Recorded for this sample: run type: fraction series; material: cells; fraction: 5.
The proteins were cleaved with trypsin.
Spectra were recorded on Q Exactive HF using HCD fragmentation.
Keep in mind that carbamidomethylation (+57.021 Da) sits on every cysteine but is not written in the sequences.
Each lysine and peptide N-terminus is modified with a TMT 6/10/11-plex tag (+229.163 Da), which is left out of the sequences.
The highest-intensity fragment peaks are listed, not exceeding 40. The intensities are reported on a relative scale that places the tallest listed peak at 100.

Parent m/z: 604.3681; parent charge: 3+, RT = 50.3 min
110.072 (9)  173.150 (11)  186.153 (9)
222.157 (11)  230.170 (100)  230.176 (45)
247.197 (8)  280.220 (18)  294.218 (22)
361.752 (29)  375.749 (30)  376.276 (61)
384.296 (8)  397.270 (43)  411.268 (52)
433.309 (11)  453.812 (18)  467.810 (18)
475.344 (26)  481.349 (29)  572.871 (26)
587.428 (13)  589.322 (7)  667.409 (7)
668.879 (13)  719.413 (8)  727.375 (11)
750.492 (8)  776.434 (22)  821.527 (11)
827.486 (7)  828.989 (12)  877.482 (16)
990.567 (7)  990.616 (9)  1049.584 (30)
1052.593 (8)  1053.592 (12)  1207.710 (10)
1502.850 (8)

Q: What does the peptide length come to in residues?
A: 10 residues long.

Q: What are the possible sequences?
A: KYALTGDEVK
Chance of being right: 0.99
Other candidates: none

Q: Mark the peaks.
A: whole tag = 230.17, b1++ = 294.22, b2++ = 375.75, y1+ = 376.28, b3++ = 411.27, b4++ = 467.81, y2+ = 475.34, b1+ = 587.43, b8++ = 668.88, y4+ = 719.41, b2+ = 750.49, y5+ = 776.43, b3+ = 821.53, y6+ = 877.48, y7+ = 990.57, b7+ = 1207.71

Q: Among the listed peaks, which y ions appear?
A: y1, y2, y4, y5, y6 and y7.

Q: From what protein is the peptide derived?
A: Small ribosomal subunit protein eS4, X isoform (RPS4X, P62701), residues 53 to 62 (other genes whose proteins hold it: 2).

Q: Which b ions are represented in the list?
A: b1, b2, b3, b4, b7 and b8.